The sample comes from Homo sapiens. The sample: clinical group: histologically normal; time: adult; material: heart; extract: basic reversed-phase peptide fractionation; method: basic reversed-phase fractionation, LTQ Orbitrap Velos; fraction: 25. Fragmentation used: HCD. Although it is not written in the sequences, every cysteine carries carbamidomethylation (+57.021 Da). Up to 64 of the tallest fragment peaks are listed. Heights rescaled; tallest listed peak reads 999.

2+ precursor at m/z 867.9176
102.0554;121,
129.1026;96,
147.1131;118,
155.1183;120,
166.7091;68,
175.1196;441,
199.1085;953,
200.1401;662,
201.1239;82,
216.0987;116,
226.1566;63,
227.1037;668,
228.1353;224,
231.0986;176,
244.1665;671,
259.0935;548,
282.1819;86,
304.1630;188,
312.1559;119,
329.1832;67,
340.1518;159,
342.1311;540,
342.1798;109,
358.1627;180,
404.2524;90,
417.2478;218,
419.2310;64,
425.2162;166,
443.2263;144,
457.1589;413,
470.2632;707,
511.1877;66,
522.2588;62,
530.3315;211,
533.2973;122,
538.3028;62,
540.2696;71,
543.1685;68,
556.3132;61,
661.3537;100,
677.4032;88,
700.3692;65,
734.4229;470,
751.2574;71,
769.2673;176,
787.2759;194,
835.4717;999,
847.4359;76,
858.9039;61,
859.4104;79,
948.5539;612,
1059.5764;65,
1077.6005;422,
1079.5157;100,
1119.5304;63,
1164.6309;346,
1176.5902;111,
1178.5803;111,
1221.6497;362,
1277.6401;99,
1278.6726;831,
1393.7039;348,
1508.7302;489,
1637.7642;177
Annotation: 175.1196 (y1), 304.1630 (y2), 417.2478 (y3), 530.3315 (y4), 677.4032 (y5), 734.4229 (y6), 835.4717 (y7), 948.5539 (y8), 1077.6005 (y9), 1164.6309 (y10), 1221.6497 (y11), 1278.6726 (y12), 1393.7039 (y13), 1508.7302 (y14), 1637.7642 (y15), 227.1037 (b2), 342.1311 (b3), 457.1589 (b4), 787.2759 (b8), 769.2673 (b8-H2O), 199.1085 (a2), 858.9039 (parent-H2O^2+), 859.4104 (parent-NH3^2+), 419.2310 (int ITGF), 102.0554 (immonium E)
Putative peptide: PEDDGGSEITGFIIER
P(correct): 99%
Formula: C74H115N19O29
Calculated mass: 1733.8108 Da
Precursor error: +5.7 ppm
Share of listed intensity explained: 61%
Source protein: Titin (TTN, Q8WZ42)
Organism: Homo sapiens
Neutral mass: 1733.821 Da